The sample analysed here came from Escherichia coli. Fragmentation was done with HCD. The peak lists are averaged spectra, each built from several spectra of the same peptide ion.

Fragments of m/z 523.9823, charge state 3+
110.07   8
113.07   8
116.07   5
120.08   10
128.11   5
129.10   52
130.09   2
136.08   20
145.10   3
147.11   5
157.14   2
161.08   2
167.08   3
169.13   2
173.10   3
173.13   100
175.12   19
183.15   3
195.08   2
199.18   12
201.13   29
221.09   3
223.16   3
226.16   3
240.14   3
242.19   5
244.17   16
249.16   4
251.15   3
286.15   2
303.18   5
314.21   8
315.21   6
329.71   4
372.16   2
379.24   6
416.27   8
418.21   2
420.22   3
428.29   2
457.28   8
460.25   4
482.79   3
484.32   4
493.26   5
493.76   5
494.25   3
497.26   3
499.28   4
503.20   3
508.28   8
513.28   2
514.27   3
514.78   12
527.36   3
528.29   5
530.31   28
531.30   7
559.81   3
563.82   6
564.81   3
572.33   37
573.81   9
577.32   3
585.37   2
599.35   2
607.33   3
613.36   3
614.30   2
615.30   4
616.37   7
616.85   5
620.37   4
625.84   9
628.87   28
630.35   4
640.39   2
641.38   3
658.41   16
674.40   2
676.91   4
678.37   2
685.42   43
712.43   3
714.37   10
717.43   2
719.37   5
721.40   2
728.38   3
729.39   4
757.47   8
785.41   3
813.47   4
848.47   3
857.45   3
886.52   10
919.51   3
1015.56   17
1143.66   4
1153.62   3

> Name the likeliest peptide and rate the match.
SILLKEEVKNIQR 0.99

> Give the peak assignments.
173.13 a2
685.42 y11 2+
572.33 y9 2+
201.13 b2
530.31 y4
628.87 y10 2+
175.12 y1
1015.56 y8
658.41 y5
886.52 y7
314.21 b3
457.28 y11 3+
508.28 y8 2+
757.47 y6
416.27 y3
531.30 y4 M+1
379.24 y6 2+
563.82 y9-NH3 2+
242.19 int(LK)
303.18 y2
1143.66 y9
329.71 y5 2+
484.32 int(LLKE)
676.91 y11-NH3 2+
620.37 y10-NH3 2+
499.28 y8-H2O 2+
641.38 y5-NH3
286.15 y2-NH3
513.28 y4-NH3